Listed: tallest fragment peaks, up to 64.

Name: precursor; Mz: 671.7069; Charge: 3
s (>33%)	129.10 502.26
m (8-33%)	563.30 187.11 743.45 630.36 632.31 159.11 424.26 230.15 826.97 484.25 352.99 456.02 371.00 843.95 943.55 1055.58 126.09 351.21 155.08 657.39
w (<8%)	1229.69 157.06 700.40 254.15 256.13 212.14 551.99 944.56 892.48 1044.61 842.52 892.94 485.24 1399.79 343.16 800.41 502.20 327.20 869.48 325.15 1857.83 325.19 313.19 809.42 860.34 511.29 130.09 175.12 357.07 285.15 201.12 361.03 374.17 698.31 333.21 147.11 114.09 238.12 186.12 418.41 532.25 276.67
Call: VSSSPGVK[Acetyl]GGATTVLKPGNSK (prob. 99%)
Mods: acetylation on K8 | Elemental formula: C86H149N25O30 | Calculated mass: 2012.0902 Da | Matched intensity: 60% | Bond coverage: 11 of 20 | Organism: Homo sapiens | Precursor neutral mass: 2012.099 Da
Peak assignments: {"126.09": "imm. K(ac)-NH3", "129.10": "y1-H2O", "130.09": "y1-NH3", "147.11": "y1", "159.11": "a2", "187.11": "b2", "254.15": "internal PGV", "256.13": "b3-H2O", "285.15": "internal K[Acetyl]GG", "327.20": "internal GVK[Acetyl]", "343.16": "b4-H2O", "424.26": "internal PGVK[Acetyl]", "484.25": "y5-H2O", "485.24": "y5-NH3", "502.26": "y5", "630.36": "y6", "700.40": "y14++", "743.45": "y7", "826.97": "y17++", "842.52": "y8", "943.55": "y9", "1044.61": "y10", "1229.69": "y13", "1399.79": "y14"}

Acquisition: The sample derives from Homo sapiens. Proteolysis was carried out with trypsin. The peptide ions were fragmented by HCD.